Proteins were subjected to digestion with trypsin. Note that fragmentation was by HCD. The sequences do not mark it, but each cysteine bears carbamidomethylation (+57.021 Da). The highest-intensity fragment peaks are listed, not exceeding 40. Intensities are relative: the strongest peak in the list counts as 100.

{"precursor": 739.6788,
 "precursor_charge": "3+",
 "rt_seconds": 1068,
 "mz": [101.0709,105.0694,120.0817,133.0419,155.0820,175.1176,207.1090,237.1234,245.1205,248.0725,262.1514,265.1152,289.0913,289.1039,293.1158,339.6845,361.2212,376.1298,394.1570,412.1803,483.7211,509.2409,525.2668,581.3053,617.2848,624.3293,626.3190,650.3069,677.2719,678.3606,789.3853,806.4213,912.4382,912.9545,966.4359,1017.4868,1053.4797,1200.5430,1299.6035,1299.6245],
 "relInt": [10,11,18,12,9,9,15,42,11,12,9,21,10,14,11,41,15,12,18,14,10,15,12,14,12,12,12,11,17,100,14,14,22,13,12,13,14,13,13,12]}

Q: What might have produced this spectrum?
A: TYEPGEQIVFSCQPGYVSR, probability 90%

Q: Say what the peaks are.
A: imm Q at 101.0709 | imm F at 120.0817 | imm C(cam) at 133.0419 | int(PG) at 155.0820 | y1 at 175.1176 | a2 at 237.1234 | y2-NH3 at 245.1205 | y2 at 262.1514 | b2 at 265.1152 | y6²⁺ at 339.6845 | y3 at 361.2212 | int(SCQ) at 376.1298 | b3 at 394.1570 | int(PGEQ) at 412.1803 | y8²⁺ at 483.7211 | int(PGEQI) at 525.2668 | y5 at 581.3053 | int(PGEQIV) at 624.3293 | y11²⁺ at 650.3069 | b6 at 677.2719 | y6 at 678.3606 | y7-NH3 at 789.3853 | y7 at 806.4213 | y16²⁺ at 912.4382 | y8 at 966.4359 | b9 at 1017.4868 | y9 at 1053.4797 | y10 at 1200.5430 | y11 at 1299.6245

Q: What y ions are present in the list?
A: y1, y2, y3, y5, y6, y7, y8, y9, y10, y11 and y16.